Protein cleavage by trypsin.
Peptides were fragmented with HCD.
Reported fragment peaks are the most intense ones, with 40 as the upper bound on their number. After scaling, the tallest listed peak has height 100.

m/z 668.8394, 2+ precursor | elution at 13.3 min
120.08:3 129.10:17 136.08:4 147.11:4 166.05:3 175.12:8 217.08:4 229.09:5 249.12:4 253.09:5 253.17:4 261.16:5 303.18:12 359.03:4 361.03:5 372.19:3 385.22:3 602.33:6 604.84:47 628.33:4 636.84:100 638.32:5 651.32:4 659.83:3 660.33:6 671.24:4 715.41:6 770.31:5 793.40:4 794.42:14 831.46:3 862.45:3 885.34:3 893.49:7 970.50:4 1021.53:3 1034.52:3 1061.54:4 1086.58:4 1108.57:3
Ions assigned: 136.08 [Imm-Y] | 175.12 [y1] | 229.09 [b2] | 303.18 [y2] | 372.19 [internal SQVG] | 638.32 [y5] | 659.83 [parent-18^2+] | 660.33 [parent-17^2+] | 794.42 [y7] | 893.49 [y8] | 1021.53 [y9] | 1108.57 [y10]
Proposed peptides:
1. NNSQVGVAYTQR (0.90)
Mods: none
Formula: C55H89N19O20
Bonds covered: 7 of 11
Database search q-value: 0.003
Measured neutral mass: 1335.664 Da
Termini: one end was not made by the enzyme
Residues whose order the peaks leave open: G6-V7, A8-T10